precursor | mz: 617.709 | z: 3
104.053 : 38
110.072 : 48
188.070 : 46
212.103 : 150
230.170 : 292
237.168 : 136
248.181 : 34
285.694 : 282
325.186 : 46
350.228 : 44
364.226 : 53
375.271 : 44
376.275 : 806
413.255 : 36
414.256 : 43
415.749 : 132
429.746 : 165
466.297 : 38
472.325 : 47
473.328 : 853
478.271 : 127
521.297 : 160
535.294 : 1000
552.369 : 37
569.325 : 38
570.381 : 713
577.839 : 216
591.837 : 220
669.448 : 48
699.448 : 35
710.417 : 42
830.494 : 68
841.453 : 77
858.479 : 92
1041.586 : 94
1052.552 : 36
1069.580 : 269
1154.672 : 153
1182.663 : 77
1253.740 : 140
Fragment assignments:
104.053  imm M
212.103  int. PN
230.170  whole tag
237.168  y2^2
285.694  y3^2
325.186  int. PNL
364.226  b4^2
376.275  y1
429.746  b5^2
466.297  b2-17
473.328  y2
478.271  b6^2
535.294  b7^2
552.369  y3-18
570.381  y3
591.837  b8^2
669.448  y4
710.417  b4-17
830.494  a5
841.453  b5-17
858.479  b5
1041.586  a7
1052.552  b7-17
1069.580  b7
1154.672  a8
1182.663  b8
Best match: [TMT6plex]-PRPFMPNLVPPK[TMT6plex]
How sure: 99%
Not ruled out: n/a
Modified residues: a TMT 6/10/11-plex tag on the N-terminus and a TMT 6/10/11-plex tag on K12 | Calculated mass: 1850.1006 Da | Cleavages seen: 8 of 11 | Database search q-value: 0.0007 | Observed mass: 1850.105 Da

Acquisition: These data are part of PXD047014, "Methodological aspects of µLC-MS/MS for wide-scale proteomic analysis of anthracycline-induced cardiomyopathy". Source organism: Oryctolagus cuniculus. Sample conditions: strain: New Zealand White; material: left ventricular myocardium; tmt channels: daunorubicin-treated and saline control, 3 animals each. The peptides come from proteins digested with trypsin. MS/MS on Q Exactive, fragmentation by HCD.